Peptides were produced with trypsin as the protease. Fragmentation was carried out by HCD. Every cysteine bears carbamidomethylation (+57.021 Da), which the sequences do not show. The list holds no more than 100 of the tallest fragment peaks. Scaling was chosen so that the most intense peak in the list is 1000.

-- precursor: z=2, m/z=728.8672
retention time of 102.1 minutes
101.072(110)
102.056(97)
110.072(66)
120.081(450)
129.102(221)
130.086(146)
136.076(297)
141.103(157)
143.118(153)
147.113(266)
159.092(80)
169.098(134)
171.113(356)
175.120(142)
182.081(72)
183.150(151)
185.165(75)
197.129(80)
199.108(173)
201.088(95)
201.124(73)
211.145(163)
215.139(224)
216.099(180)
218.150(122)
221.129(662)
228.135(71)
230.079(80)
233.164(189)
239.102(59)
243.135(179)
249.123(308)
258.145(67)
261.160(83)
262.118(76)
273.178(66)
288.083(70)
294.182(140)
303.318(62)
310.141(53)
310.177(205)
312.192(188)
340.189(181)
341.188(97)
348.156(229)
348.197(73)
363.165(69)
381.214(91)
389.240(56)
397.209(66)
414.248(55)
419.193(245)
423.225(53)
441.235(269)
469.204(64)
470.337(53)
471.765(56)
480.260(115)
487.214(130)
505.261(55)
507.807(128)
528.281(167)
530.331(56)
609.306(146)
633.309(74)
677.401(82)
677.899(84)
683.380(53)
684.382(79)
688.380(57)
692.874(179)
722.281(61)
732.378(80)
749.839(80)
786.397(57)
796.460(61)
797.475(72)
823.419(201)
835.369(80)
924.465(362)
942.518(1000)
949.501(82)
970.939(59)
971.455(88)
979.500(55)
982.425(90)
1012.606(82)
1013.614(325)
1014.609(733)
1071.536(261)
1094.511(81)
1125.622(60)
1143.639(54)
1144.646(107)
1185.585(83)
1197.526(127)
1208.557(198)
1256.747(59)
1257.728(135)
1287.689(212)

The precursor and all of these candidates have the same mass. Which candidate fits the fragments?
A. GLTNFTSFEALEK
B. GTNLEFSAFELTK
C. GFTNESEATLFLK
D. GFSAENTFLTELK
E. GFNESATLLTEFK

Final answer: A, GLTNFTSFEALEK. Per candidate, the matched b and y ions number 7 for A, 2 for B, 2 for C, 4 for D and 3 for E.

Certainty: 99%
Fragment assignments: 102.056 is imm E, 120.081 is imm F, 129.102 is y1-H2O, 130.086 is y1-NH3, 143.118 is a2, 147.113 is y1, 171.113 is b2, 258.145 is y2-H2O, 389.240 is y3, 823.419 is y7, 924.465 is y8, 1071.536 is y9, 1185.585 is y10